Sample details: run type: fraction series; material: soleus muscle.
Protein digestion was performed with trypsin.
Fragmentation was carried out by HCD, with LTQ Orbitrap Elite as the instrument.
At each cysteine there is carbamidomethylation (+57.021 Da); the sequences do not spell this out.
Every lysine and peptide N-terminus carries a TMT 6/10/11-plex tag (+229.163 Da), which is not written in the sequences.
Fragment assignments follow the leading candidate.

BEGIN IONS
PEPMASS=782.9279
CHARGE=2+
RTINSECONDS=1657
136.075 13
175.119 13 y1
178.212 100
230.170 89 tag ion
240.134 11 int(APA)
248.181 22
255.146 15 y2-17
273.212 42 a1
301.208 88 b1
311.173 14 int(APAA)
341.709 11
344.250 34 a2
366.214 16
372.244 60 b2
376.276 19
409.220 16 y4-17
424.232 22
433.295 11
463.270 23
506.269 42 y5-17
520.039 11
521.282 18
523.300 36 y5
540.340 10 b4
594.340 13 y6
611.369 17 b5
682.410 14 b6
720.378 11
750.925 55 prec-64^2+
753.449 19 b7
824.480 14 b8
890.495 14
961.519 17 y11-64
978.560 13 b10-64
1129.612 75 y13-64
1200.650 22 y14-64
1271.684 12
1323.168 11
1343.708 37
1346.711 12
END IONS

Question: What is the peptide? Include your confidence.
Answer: AAPAAAAAM[Oxidation]APPGPR - very high, 99%

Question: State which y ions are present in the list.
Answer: y1, y5 and y6.

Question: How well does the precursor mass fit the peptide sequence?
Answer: Against the calculated m/z of 782.9270, the error is +1.2 ppm.